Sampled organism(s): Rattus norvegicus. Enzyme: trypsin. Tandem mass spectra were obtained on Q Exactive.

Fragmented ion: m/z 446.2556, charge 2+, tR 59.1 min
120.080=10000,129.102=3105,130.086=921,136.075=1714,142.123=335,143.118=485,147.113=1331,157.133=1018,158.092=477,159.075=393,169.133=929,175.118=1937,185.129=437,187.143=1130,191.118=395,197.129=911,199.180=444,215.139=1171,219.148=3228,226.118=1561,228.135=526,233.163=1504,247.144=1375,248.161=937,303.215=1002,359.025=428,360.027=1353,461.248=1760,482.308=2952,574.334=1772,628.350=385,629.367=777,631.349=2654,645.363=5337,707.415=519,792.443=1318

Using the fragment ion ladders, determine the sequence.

A precursor at m/z 446.2556 with charge 2+ means a neutral mass of 890.497 Da.

Beginning at water plus a proton (19.018), read the y ions from the C-terminus:
y1 175.118: +156.100 = R
y? 461.248: +286.130 = a stretch that the mass alone does not identify
y? 574.334: +113.086 = L/I
y? 645.363: +71.029 = A
y? 792.443: +147.080 = F
Difference between MH+ and the last y ion: 99.06 = V

These steps get as far as VFAL<286.130>R, leaving the gaps open. Mass does not tell L from I, so L stands for either.

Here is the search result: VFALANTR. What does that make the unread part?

286.130 = ANT (calculated 286.128)
The peptide's calculated mass is 890.497 Da.

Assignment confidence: 0.99
Explained peaks:
y1	175.118
y4	461.248
y5	574.334
y6	645.363
y7	792.443
b2	247.144
y1-NH3	158.092
y6-NH3	628.350
a2	219.148
int AL-CO	157.133
int AL	185.129
immonium F	120.080